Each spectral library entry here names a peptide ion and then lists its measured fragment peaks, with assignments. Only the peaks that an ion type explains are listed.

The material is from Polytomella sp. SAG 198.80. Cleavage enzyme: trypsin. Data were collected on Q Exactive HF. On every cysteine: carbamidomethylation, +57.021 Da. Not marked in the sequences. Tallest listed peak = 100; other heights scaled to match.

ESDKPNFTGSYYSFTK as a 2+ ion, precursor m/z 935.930
1411.653 <100.0> = y12+
1053.484 <21.9> = y9+
1393.632 <18.5> = y12-H2O+
1200.561 <13.2> = y10+
952.444 <13.0> = y8+
1314.606 <11.5> = y11+
645.326 <7.5> = y5+
482.262 <6.2> = y4+
895.415 <6.0> = y7+
1045.454 <6.0> = b10-H2O+
129.103 <5.9> = y1-H2O+
808.397 <5.1> = y6+
1226.526 <4.8> = b11+
902.395 <4.7> = b8-NH3+
926.914 <4.6> = precursor-H2O++
770.370 <3.6> = y13++
1063.471 <3.3> = b10+
244.129 <3.1> = int(DK)
395.230 <3.0> = y3+
248.161 <3.0> = y2+
136.076 <2.7> = Y immonium
Est. probability: 0.99

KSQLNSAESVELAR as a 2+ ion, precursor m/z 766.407
1075.535 <100.0> = y10+
1403.705 <79.3> = y13+
1188.615 <56.8> = y11+
961.491 <47.8> = y9+
1316.674 <25.0> = y12+
874.466 <23.8> = y8+
803.427 <17.2> = y7+
674.388 <12.4> = y6+
1058.518 <8.2> = y10-NH3+
641.325 <4.6> = b6-NH3+
488.281 <3.9> = y4+
Est. probability: 0.99

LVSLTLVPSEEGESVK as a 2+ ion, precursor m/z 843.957
961.439 <100.0> = y9+
1060.504 <23.6> = y10+
1173.583 <13.7> = y11+
943.432 <8.3> = y9-H2O+
397.243 <5.3> = int(LVPS)
629.235 <4.4> = int(PSEEGE)
648.316 <4.0> = y6+
496.309 <3.8> = b5-H2O+
777.360 <3.8> = y7+
519.274 <3.6> = y5+
864.384 <3.1> = y8+
213.158 <2.4> = b2+
185.163 <2.3> = a2+
514.320 <2.2> = b5+
609.393 <2.2> = b6-H2O+
282.179 <2.0> = b3-H2O+
300.190 <2.0> = b3+
Est. probability: 0.99